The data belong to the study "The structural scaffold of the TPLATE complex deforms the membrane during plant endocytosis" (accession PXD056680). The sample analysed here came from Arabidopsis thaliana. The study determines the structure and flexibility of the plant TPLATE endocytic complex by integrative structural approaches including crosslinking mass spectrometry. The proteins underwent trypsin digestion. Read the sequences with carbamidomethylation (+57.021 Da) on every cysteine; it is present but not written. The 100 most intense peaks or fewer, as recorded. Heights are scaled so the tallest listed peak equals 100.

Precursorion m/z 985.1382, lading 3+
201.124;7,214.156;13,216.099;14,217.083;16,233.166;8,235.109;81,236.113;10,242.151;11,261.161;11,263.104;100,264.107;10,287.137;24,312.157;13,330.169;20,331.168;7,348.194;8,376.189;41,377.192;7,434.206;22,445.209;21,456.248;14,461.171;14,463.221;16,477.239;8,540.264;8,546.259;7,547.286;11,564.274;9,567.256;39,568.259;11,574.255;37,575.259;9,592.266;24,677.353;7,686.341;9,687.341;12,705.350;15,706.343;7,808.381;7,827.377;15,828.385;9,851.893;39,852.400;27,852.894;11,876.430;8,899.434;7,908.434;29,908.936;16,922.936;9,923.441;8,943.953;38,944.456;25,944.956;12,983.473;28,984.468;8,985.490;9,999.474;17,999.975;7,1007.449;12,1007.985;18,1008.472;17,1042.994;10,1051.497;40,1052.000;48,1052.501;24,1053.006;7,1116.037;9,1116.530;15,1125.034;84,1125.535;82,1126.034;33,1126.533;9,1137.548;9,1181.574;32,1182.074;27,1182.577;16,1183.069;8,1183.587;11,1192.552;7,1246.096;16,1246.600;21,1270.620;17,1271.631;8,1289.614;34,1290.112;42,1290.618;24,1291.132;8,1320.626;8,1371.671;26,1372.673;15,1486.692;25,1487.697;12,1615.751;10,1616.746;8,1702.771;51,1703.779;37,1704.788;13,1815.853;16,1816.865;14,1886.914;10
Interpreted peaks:
internal LS: 201.124
internal SQ: 216.099
internal SE: 217.083
internal FL-CO: 233.166
a2: 235.109
a2 isotope: 236.113
internal FL: 261.161
b2: 263.104
b2 isotope: 264.107
internal SQA: 287.137
internal LSE-H2O: 312.157
internal LSE: 330.169
a3: 348.194
b3: 376.189
b3 isotope: 377.192
internal FSQA: 434.206
b4-H2O: 445.209
b4: 463.221
internal FLSE: 477.239
a5: 564.274
y6: 567.256
y6 isotope: 568.259
b5-H2O: 574.255
b5-H2O isotope: 575.259
b5: 592.266
a6: 677.353
y13²⁺: 686.341
b6-H2O: 687.341
b6: 705.350
y15²⁺: 808.381
y8: 827.377
y8 isotope: 828.385
y16²⁺: 851.893
y16²⁺ isotope: 852.400
y17-H2O²⁺: 899.434
y17²⁺: 908.434
y17²⁺ isotope: 908.936
y18²⁺: 943.953
y18²⁺ isotope: 944.456
y18²⁺ 2nd isotope: 944.956
y9: 983.473
y9 isotope: 984.468
y19-NH3²⁺: 999.474
y19-NH3²⁺ isotope: 999.975
y19²⁺: 1007.985
y20-NH3²⁺: 1042.994
y20²⁺: 1051.497
y20²⁺ isotope: 1052.000
y20²⁺ 2nd isotope: 1052.501
y20²⁺ 3rd isotope: 1053.006
y21-H2O²⁺: 1116.037
y21-NH3²⁺: 1116.530
y21²⁺: 1125.034
y21²⁺ isotope: 1125.535
y21²⁺ 2nd isotope: 1126.034
y21²⁺ 3rd isotope: 1126.533
y22²⁺: 1181.574
y22²⁺ isotope: 1182.074
y22²⁺ 2nd isotope: 1182.577
y22²⁺ 3rd isotope: 1183.069
y23²⁺: 1246.096
y23²⁺ isotope: 1246.600
y12: 1270.620
y12 isotope: 1271.631
y24²⁺: 1289.614
y24²⁺ isotope: 1290.112
y24²⁺ 2nd isotope: 1290.618
y13: 1371.671
y13 isotope: 1372.673
y14: 1486.692
y14 isotope: 1487.697
y15: 1615.751
y15 isotope: 1616.746
y16: 1702.771
y16 isotope: 1703.779
y16 2nd isotope: 1704.788
y17: 1815.853
y17 isotope: 1816.865
y18: 1886.914
Proposed peptide: DFLSEIFSQAISEDTSTVRPYPHDGAA 0.99
PTMs: none
Molecular formula: C130H193N33O46
Calculated monoisotopic mass: 2952.3777 Da
Mass error: +5.1 ppm
Share of listed intensity explained: 89%
Bond coverage: 17 of 26
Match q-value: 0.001
Measured neutral mass: 2952.393 Da
Cleavage: one end was not made by the enzyme
Order not shown by the fragments: D1-F2, S16-V18, P20-Y21, P22-A27